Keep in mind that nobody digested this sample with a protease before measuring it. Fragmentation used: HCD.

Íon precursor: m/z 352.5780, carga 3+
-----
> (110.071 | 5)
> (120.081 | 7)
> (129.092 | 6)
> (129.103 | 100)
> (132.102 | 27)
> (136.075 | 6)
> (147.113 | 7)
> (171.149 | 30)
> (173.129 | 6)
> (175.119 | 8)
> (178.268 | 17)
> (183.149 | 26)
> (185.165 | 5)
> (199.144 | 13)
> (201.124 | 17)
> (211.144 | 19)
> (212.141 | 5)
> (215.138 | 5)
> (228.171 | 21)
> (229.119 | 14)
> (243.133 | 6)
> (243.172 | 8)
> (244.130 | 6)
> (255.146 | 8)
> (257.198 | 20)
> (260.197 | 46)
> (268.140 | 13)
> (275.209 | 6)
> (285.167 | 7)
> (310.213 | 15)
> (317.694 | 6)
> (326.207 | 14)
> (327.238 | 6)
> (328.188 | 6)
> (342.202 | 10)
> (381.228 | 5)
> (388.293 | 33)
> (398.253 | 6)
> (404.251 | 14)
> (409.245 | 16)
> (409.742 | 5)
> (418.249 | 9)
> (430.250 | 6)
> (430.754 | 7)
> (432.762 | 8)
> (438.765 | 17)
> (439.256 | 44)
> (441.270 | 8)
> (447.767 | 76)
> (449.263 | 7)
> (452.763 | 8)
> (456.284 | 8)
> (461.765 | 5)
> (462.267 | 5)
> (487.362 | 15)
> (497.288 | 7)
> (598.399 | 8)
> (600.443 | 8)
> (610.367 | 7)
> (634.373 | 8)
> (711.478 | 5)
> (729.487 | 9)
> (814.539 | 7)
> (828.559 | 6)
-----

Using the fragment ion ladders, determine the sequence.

Since the precursor at m/z 352.5780 has charge 3+, its neutral mass is 1054.712 Da.

Stepping through the y ions from the C-terminus, beginning from water plus a proton (19.018):
y1 132.102: +113.084 = L/I
y2 260.197: +128.095 = K
y3 388.293: +128.096 = K
y4 487.362: +99.069 = V
y5 600.443: +113.081 = L/I
y6 729.487: +129.044 = E
y7 828.559: +99.072 = V
Remainder from the last y ion to MH+: 227.16 = possibly K + V

b ions read from the N-terminal end; the starting point is a proton (1.007):
b2 228.171: +227.164 = possibly K + V
b3 327.238: +99.067 = V
b4 456.284: +129.046 = E

From these steps alone: (227.164 Da)VELVKKL. Leu and Ile weigh the same, so both are written L.

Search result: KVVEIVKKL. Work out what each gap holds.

227.164 = KV (calculated 227.163)
Calculated mass 1054.711 Da; observed 1054.712 Da.

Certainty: near certain, 99%
Labelled peaks: 132.102 is y1, 260.197 is y2, 388.293 is y3, 487.362 is y4, 600.443 is y5, 729.487 is y6, 828.559 is y7, 228.171 is b2, 327.238 is b3, 456.284 is b4, 243.172 is y2-NH3, 711.478 is y6-H2O, 211.144 is b2-NH3, 310.213 is b3-NH3, 439.256 is b4-NH3, 326.207 is b6-NH3++, 328.188 is internal VVE, 342.202 is internal VEI, 441.270 is internal VVEI